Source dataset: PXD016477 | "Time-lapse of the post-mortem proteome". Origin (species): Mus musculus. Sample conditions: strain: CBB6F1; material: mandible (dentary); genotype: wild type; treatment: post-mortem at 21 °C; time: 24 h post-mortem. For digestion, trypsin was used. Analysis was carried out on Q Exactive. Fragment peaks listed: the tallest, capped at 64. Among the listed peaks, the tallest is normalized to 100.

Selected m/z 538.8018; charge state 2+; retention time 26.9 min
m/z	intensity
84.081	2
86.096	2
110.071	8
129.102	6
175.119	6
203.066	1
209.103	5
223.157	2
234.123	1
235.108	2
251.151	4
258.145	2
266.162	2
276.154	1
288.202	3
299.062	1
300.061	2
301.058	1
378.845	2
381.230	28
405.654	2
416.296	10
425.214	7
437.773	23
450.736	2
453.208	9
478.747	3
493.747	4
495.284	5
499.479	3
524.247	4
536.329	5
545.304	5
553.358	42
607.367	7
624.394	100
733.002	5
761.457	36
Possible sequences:
1. SDHLALHRK	toss-up
2. SDLHALHRK	long shot
Neutral mass: 1075.589 Da
Assignments (first sequence): immonium K-NH3 (84.081), immonium L/I (86.096), immonium H (110.071), y1-H2O+ (129.102), b2+ (203.066), internal HL-CO (223.157), internal HL (251.151), a4+ (425.214), y7++ (437.773), b4+ (453.208), y8++ (495.284), b5+ (524.247), y4-NH3+ (536.329), y4+ (553.358), y5-NH3+ (607.367), y5+ (624.394)